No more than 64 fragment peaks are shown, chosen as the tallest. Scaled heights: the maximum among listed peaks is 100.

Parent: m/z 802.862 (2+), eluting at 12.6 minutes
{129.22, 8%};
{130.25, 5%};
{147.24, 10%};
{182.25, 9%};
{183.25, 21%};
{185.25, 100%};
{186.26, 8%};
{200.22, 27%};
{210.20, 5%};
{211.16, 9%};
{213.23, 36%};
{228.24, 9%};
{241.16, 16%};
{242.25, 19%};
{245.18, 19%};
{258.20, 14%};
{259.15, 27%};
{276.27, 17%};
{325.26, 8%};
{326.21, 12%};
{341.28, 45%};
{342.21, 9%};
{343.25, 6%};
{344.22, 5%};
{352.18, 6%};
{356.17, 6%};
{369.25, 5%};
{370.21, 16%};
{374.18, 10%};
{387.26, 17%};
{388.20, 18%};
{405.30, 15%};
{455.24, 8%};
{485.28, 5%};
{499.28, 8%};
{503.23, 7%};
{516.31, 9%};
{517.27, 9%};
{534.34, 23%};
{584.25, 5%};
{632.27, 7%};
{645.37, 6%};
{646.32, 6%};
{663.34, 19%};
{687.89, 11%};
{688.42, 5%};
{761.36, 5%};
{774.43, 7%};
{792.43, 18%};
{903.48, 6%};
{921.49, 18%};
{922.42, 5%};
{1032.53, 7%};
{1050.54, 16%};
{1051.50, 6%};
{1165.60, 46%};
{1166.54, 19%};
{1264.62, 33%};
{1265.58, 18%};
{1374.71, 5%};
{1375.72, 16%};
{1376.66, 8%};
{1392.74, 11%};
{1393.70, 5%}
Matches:
1. VIQVDEEEEEEEK (99%)
Formula: C66H105N15O31 | Calculated monoisotopic mass: 1603.7101 Da | Bonds covered: 11 of 12 | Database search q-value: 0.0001 | Protein match: Heat shock protein 83 (412150, A0A7M7R608) | Location: 285-297 | Measured neutral mass: 1603.709 Da
Identified fragments: 129.22: y1-H2O, 147.24: y1, 185.25: a2, 213.23: b2, 258.20: y2-H2O, 259.15: y2-NH3, 276.27: y2, 341.28: b3, 387.26: y3-H2O, 405.30: y3, 516.31: y4-H2O, 534.34: y4, 645.37: y5-H2O, 663.34: y5, 687.89: y11-H2O(2+), 774.43: y6-H2O, 792.43: y6, 903.48: y7-H2O, 921.49: y7, 922.42: y7 isotope, 1032.53: y8-H2O, 1050.54: y8, 1051.50: y8 isotope, 1165.60: y9, 1166.54: y9 isotope, 1264.62: y10, 1265.58: y10 isotope, 1374.71: y11-H2O, 1375.72: y11-NH3, 1376.66: y11-NH3 isotope, 1392.74: y11, 1393.70: y11 isotope

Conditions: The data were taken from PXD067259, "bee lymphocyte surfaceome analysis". Organism of origin: Apis mellifera. Sample details: material: hemocytes; extract: cell-surface tryptic shaving peptides. Protease for the digest: trypsin. Note that the data were acquired on Orbitrap Exploris 240 with HCD fragmentation. Fragments were measured at unit resolution, so match them within 0.5 m/z.